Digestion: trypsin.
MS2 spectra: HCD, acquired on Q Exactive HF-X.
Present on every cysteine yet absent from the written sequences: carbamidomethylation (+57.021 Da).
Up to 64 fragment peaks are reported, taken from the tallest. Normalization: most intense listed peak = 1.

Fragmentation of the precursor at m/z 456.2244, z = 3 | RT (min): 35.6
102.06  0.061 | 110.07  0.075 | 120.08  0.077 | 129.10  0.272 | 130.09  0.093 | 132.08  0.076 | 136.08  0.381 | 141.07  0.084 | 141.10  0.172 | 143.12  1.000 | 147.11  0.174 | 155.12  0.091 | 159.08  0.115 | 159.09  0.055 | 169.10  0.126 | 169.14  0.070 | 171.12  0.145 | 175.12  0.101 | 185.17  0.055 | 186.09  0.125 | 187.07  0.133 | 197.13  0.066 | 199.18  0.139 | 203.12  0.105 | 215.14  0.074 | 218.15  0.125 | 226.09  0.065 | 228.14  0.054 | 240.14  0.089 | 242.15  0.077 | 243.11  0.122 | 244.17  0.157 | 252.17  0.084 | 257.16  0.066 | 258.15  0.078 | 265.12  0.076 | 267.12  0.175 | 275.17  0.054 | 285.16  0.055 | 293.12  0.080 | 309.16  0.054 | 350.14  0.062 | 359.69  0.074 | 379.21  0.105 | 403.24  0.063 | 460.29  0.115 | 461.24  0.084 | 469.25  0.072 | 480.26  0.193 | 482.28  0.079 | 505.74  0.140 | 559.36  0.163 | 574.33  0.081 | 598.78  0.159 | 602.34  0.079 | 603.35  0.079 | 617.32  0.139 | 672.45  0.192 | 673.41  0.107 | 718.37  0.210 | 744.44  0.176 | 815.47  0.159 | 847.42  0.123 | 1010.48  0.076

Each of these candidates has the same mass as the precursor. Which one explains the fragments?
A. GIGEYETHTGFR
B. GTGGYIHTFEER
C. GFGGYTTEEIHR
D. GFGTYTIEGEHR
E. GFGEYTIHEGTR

A - GIGEYETHTGFR. Number of matched b and y ions: 13 for A, 2 for B, 1 for C, 1 for D and 1 for E.

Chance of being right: 0.99
Identified fragments: 102.06: E immonium; 110.07: H immonium; 120.08: F immonium; 136.08: Y immonium; 143.12: a2; 171.12: b2; 175.12: y1; 228.14: b3; 309.16: y5++; 350.14: GEY internal; 359.69: y6++; 379.21: y3; 480.26: y4; 505.74: y8++; 598.78: y10++; 617.32: y5; 718.37: y6; 847.42: y7; 1010.48: y8